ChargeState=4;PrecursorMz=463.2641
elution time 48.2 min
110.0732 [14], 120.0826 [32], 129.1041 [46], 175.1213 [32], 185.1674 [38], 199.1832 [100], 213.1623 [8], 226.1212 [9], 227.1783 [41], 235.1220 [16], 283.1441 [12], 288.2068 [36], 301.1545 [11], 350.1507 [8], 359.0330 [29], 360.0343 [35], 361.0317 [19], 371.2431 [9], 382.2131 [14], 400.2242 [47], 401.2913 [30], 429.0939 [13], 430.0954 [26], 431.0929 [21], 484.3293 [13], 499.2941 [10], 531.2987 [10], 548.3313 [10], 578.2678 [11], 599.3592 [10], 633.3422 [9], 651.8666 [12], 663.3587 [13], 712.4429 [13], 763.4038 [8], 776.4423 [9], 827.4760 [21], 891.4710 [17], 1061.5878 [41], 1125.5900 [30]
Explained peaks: y1 +R at 175.1213, y2 +L at 288.2068, y3 +L at 401.2913, y4 +M[+15.9949] at 548.3313, y5 +D at 663.3587, y6 +L at 776.4423, y7 +D at 891.4710, y9 +PH at 1125.5900, b2 +LL at 227.1783, b12 2+ at 651.8666, y4-CH4SO at 484.3293, y4-NH3 at 531.2987, y5-CH4SO at 599.3592, y6-CH4SO at 712.4429, y7-CH4SO at 827.4760, y9-CH4SO at 1061.5878, a2 at 199.1832, internal-LV-CO at 185.1674, internal-LV at 213.1623, internal-PH at 235.1220, internal-GDK at 301.1545, internal-PHD at 350.1507, internal-VGDK at 400.2242, internal-PHDLD at 578.2678, immonium H at 110.0732
Candidate peptides: {"LLVGDKVPHDLDM[+15.9949]LLR": "99%"}
Modifications: oxidation on M13; Calculated mass: 1849.0132 Da; Precursor mass error: +7.6 ppm; Intensity explained: 67%; Backbone bonds with an ion: 9 of 15; Taxon: Homo sapiens; Order not shown by the fragments: V3-V7, P8-H9

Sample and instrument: The sample under study is from Homo sapiens. Note that fragmentation was by HCD.